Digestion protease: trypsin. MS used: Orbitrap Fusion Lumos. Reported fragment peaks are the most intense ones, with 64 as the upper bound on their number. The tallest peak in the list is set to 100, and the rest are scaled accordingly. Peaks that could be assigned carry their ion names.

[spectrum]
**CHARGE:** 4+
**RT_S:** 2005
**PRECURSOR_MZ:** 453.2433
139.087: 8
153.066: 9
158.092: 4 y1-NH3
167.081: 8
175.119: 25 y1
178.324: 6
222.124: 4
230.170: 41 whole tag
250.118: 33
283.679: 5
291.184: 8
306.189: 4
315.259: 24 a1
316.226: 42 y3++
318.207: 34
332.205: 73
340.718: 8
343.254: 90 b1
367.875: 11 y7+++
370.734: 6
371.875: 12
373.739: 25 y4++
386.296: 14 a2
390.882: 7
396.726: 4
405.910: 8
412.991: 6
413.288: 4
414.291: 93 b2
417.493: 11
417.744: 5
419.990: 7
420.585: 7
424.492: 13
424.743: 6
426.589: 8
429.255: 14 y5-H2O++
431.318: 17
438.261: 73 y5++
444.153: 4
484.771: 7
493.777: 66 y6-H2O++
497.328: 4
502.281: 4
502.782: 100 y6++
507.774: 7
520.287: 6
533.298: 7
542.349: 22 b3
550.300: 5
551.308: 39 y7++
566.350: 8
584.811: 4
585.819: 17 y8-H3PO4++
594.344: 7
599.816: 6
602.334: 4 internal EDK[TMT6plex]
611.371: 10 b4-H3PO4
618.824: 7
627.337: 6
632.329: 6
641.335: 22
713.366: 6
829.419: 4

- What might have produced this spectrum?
  1. [TMT6plex]-LAQS[Phospho]PEEDK[TMT6plex]VR - 99%